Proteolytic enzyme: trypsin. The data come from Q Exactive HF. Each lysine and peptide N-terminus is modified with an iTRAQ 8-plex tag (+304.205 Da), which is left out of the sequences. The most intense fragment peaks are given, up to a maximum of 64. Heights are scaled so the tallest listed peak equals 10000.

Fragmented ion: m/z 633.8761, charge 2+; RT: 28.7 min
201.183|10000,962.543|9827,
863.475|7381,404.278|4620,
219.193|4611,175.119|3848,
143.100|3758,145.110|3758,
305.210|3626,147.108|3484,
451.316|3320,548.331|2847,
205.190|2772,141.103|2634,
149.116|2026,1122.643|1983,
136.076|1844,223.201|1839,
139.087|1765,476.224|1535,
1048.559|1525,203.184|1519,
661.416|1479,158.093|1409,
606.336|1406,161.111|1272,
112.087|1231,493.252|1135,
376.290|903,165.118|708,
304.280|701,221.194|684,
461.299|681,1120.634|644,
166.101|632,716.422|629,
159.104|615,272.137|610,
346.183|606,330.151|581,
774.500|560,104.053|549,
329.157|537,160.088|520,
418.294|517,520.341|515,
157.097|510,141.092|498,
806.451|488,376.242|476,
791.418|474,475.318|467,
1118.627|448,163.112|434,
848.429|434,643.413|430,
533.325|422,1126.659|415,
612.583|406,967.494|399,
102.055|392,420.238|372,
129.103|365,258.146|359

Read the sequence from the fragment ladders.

A neutral mass of 1265.738 Da follows from the precursor at m/z 633.8761 with charge 2+.

With water plus a proton (19.018) as the starting point, the y ladder from the C-terminus reads:
y1 175.119: +156.101 = R
y3 346.183: +171.064 = a gap, perhaps G + N
y4 493.252: +147.069 = F
y5 606.336: +113.084 = L/I
y7 806.451: +200.115 = a gap, perhaps L/I + S, or T + V
y8 863.475: +57.024 = G
Whole peptide (MH+) minus the last y ion: 403.27 = V with the terminal +304.21

For the b series, read from the N-terminus and start from a proton (1.007):
b1 404.278: +403.271 = V with the terminal +304.21
b2 461.299: +57.021 = G
b3 548.331: +87.032 = S
b4 661.416: +113.085 = L/I
b5 774.500: +113.084 = L/I

Result: VGSLLF<gap 171.064>R, incomplete where a mass is shown. Each L may be isoleucine.

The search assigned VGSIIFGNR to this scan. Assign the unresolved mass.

GN weighs 171.064, for the gap of 171.064.
The peptide's calculated mass is 1265.740 Da.

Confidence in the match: almost certain
Matched peaks:
- 863.48: y(8)
- 404.28: b(1)
- 175.12: y(1)
- 305.21: whole tag
- 548.33: b(3)
- 476.22: y(4)-NH3
- 661.42: b(4)
- 158.09: y(1)-NH3
- 606.34: y(5)
- 112.09: immonium R-NH3
- 493.25: y(4)
- 376.29: a(1)
- 461.30: b(2)
- 272.14: y(2)-NH3
- 346.18: y(3)
- 774.50: b(5)
- 329.16: y(3)-NH3
- 520.34: a(3)
- 806.45: y(7)
- 643.41: b(4)-H2O
- 258.15: int(GSI)